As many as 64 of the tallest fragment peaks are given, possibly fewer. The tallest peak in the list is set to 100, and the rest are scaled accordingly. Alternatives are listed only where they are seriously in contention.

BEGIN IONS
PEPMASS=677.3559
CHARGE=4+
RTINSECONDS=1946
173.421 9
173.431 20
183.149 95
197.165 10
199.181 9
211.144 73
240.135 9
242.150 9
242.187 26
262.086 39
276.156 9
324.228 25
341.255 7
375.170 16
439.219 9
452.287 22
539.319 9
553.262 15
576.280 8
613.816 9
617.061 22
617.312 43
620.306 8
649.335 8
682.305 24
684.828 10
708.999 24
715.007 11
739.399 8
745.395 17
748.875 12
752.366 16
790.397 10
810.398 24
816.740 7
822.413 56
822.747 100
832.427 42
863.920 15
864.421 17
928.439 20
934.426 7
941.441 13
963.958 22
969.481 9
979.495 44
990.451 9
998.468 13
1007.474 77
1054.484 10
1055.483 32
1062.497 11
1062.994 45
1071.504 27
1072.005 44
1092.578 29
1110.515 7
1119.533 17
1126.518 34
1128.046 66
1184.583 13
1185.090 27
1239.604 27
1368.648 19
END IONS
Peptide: IKPLLQSAETEKELANMKENYEK
Confidence: 0.99
Chemical formula: C118H196N30O40S
Explained intensity: 76%
Cleavages seen: 19 of 22
Precursor neutral mass: 2705.394 Da
Explained peaks: 183.149 -> int(PL-CO); 211.144 -> int(PL); 242.150 -> int(LQ); 242.187 -> b2+; 276.156 -> y2+; 324.228 -> int(PLL); 439.219 -> y3+; 452.287 -> int(PLLQ); 539.319 -> int(PLLQS); 553.262 -> y4+; 576.280 -> y14+++; 617.061 -> y21++++; 617.312 -> y21++++ iso1; 620.306 -> y10++; 682.305 -> y5+; 684.828 -> y11++; 748.875 -> y12++; 752.366 -> y19+++; 810.398 -> y6+; 822.413 -> y21+++; 822.747 -> y21+++ iso1; 863.920 -> y14++; 864.421 -> y14++ iso1; 928.439 -> y15++; 941.441 -> y7+; 963.958 -> y16++; 998.468 -> y17-H2O++; 1007.474 -> y17++; 1055.483 -> y8+; 1062.497 -> y18-H2O++; 1062.994 -> y18-NH3++; 1071.504 -> y18++; 1072.005 -> y18++ iso1; 1119.533 -> y19-NH3++; 1126.518 -> y9+; 1128.046 -> y19++; 1184.583 -> y20++; 1185.090 -> y20++ iso1; 1239.604 -> y10+; 1368.648 -> y11+
Probable co-eluting peptide: NM[+15.9949]LFSGTNVAAGR (2+), giving 262.086 -> b2+; 375.170 -> b3+; 745.395 -> y8+; 832.427 -> y9+; 979.495 -> y10+; 1092.578 -> y11+

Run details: Digestion was done with trypsin. Measured on Orbitrap Fusion (HCD).